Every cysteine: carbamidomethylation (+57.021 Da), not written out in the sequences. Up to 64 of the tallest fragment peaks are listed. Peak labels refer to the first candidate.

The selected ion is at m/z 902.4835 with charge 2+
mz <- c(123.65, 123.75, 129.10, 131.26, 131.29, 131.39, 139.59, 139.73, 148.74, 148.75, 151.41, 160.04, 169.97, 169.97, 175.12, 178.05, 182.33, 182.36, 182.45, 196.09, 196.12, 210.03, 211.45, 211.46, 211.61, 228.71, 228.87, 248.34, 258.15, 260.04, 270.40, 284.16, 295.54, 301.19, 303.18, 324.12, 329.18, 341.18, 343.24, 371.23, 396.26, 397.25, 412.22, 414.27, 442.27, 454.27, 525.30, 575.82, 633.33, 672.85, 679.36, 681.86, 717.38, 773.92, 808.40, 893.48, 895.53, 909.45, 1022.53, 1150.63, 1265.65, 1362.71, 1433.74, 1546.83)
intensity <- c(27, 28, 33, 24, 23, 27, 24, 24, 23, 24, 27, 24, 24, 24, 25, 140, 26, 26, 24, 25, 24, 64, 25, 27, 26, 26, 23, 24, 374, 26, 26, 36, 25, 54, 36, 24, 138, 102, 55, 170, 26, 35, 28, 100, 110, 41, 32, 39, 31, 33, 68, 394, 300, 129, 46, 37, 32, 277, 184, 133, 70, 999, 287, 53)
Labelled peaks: 175.12 (y1); 303.18 (y3); 679.36 (y6); 808.40 (y7); 909.45 (y8); 1022.53 (y9); 1150.63 (y10); 575.82 (y10^2); 1265.65 (y11); 633.33 (y11^2); 1362.71 (y12); 681.86 (y12^2); 1433.74 (y13); 717.38 (y13^2); 1546.83 (y14); 773.92 (y14^2); 258.15 (b3); 371.23 (b4); 442.27 (b5); 895.53 (b9); 672.85 (y12-18^2); 343.24 (a4); 414.27 (a5); 893.48 (precursor-18^2); 341.18 (internal-PDK); 412.22 (internal-APDK); 454.27 (internal-PDKI)
Call: SGIIAPDKITENYVAGR (confidence 0.99)
Modifications: none
Monoisotopic mass: 1802.9527 Da
Precursor mass error: -0.1 ppm
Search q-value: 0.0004
From protein: 3-isopropylmalate dehydratase large subunit (leuC, Q1Q122)
Residues: 232-248
Precursor neutral mass: 1802.952 Da

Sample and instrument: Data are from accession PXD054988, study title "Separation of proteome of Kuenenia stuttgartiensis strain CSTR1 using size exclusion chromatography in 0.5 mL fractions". Derived from Candidatus Kuenenia stuttgartensis. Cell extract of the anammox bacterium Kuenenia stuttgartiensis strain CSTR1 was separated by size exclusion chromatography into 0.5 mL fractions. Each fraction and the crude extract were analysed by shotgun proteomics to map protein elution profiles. Sample details: run type: fraction series; strain: CSTR1; material: cell extract; extract: size exclusion fraction F18 (0.5 mL); fraction: F18. The sample was digested using trypsin. Which instrument and fragmentation? Orbitrap Fusion and HCD.